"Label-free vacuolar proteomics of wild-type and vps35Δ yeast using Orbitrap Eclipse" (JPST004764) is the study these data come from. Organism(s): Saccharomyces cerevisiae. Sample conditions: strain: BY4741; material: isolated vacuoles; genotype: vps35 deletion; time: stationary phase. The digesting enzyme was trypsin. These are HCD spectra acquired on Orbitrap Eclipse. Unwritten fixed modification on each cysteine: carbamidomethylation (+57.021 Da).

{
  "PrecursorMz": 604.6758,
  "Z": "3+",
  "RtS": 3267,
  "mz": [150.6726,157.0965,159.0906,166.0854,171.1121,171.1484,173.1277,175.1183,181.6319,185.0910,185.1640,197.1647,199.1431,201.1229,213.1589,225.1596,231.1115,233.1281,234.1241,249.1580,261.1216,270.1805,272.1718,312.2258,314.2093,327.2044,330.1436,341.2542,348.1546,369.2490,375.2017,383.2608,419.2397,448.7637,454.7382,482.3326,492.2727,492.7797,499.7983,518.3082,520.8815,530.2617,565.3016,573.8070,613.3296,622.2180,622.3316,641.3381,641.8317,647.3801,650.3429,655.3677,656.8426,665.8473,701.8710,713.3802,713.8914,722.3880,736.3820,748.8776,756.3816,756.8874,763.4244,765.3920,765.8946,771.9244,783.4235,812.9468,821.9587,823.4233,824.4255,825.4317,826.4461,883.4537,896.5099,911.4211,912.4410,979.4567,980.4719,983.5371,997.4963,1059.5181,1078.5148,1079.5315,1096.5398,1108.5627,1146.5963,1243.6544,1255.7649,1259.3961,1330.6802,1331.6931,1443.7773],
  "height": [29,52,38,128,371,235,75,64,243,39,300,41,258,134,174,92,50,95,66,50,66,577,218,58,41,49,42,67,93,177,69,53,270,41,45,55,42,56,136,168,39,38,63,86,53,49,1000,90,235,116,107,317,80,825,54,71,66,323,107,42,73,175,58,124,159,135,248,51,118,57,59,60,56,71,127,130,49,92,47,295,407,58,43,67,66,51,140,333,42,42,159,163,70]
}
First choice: AVVVLSPYSLQHVFPR
Match probability: 99%
Monoisotopic mass: 1811.0094 Da
Precursor mass error: -2.1 ppm
Matched intensity: 65%
Protein: Histone deacetylase HOS3 (HOS3, Q02959)
Order taken from the database: A1-V2
Annotated peaks:
* 157.0965 = int SP-CO
* 171.1121 = b2
* 171.1484 = int VV-CO
* 173.1277 = int LS-CO
* 175.1183 = y1
* 185.0910 = int SP
* 185.1640 = int VL-CO
* 199.1431 = int VV
* 201.1229 = int LS
* 213.1589 = int VL
* 233.1281 = int PY-CO
* 261.1216 = int PY
* 270.1805 = b3
* 272.1718 = y2
* 312.2258 = int VVL
* 330.1436 = int SPY-H2O
* 341.2542 = a4
* 348.1546 = int SPY
* 369.2490 = b4
* 419.2397 = y3
* 482.3326 = b5
* 492.2727 = y8++
* 518.3082 = y4
* 573.8070 = y9++
* 613.3296 = y10-H2O++
* 622.3316 = y10++
* 655.3677 = y5
* 656.8426 = y11-H2O++
* 665.8473 = y11++
* 713.3802 = y12-H2O++
* 722.3880 = y12++
* 771.9244 = y13++
* 783.4235 = y6
* 812.9468 = y14-NH3++
* 896.5099 = y7
* 983.5371 = y8
* 1146.5963 = y9
* 1243.6544 = y10
* 1330.6802 = y11
* 1331.6931 = y11 isotope
* 1443.7773 = y12